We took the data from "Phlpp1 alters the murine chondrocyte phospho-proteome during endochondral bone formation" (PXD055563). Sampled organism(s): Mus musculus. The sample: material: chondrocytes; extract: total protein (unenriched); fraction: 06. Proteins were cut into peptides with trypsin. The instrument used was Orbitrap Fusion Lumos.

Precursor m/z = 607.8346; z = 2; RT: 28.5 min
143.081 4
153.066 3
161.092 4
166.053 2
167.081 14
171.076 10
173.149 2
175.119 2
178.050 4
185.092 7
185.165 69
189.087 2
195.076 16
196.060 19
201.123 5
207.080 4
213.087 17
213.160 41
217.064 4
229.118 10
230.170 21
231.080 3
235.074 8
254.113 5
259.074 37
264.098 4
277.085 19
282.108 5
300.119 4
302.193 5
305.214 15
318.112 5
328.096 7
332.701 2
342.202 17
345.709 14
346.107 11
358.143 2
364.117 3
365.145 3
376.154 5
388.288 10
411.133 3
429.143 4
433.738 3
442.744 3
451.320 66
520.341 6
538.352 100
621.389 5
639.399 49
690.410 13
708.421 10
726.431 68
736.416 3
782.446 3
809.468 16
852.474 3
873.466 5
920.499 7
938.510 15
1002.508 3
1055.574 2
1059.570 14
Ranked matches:
* IVEM[Oxidation]STSK[TMTpro]	confident, 99%
Modified residues: oxidation on M4 and a TMTpro tag on K8; Molecular formula: C45[13C]7H92N10[15N]2O18S; Theoretical neutral mass: 1213.6549 Da; Matched intensity: 72%; Bonds covered: 6 of 7
Labelled peaks:
mz,ion
538.35,y2
185.17,a2
726.43,y4
451.32,y1
639.40,y3
213.16,b2
259.07,internal-EM[Oxidation]-H2O
277.09,internal-EM[Oxidation]
342.20,b3
809.47,y5-CH4SO
305.21,cleaved tag
938.51,y6-CH4SO
346.11,internal-EM[Oxidation]S-H2O
229.12,internal-VE
708.42,y4-H2O
171.08,internal-ST-H2O
235.07,internal-M[Oxidation]S
520.34,y2-H2O
621.39,y3-H2O
201.12,internal-VE-CO
873.47,y5
376.15,internal-VEM[Oxidation]
207.08,internal-M[Oxidation]S-CO
217.06,internal-M[Oxidation]S-H2O
161.09,internal-ST-CO
1002.51,y6
364.12,internal-EM[Oxidation]S
358.14,internal-VEM[Oxidation]-H2O
189.09,internal-ST